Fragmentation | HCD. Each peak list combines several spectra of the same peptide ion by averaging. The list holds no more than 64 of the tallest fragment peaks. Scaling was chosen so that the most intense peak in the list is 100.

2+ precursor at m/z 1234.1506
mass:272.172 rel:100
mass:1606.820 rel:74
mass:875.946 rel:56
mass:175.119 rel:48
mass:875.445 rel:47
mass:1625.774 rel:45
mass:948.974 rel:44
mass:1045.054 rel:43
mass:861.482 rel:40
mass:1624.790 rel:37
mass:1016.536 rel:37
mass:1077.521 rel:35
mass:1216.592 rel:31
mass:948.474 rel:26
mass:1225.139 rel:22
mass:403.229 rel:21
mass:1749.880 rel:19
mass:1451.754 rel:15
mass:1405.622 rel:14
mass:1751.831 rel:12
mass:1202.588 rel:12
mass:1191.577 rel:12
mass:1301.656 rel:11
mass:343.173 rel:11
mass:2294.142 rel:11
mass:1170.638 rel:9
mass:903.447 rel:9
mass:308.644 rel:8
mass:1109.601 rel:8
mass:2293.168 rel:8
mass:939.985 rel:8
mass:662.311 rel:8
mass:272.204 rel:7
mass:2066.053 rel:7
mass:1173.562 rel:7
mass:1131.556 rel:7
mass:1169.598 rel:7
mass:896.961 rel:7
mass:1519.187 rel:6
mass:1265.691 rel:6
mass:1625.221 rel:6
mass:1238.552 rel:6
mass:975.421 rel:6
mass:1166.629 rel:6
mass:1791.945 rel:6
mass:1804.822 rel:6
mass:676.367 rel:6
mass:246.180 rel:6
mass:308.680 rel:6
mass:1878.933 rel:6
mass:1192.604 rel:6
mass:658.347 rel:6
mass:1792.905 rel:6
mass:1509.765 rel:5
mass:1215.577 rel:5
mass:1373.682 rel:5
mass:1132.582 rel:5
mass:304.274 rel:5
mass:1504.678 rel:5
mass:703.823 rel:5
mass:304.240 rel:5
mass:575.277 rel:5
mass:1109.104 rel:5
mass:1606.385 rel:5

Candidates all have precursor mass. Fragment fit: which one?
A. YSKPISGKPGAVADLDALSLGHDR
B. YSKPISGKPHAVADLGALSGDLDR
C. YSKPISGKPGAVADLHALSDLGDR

Candidate B. Matching the b and y ions to the spectrum gives 11 for A, 22 for B and 13 for C.

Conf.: firm, 99%
Fragment assignments: 1606.820: y16, 175.119: y1, 1045.054: y21 2+, 861.482: b8, 1016.536: y10, 1225.139: precursor-H2O 2+, 403.229: y3, 1451.754: b14, 1202.588: y12, 1301.656: y13, 2294.142: b23 isotope, 903.447: y9, 1109.601: y22 2+ isotope, 2293.168: b23, 939.985: y19 2+, 662.311: y6, 1131.556: y11, 1265.691: b12, 1166.629: b11, 1791.945: y18, 676.367: b6, 1878.933: y19, 658.347: b6-H2O, 1509.765: y15, 575.277: y5, 1109.104: y22 2+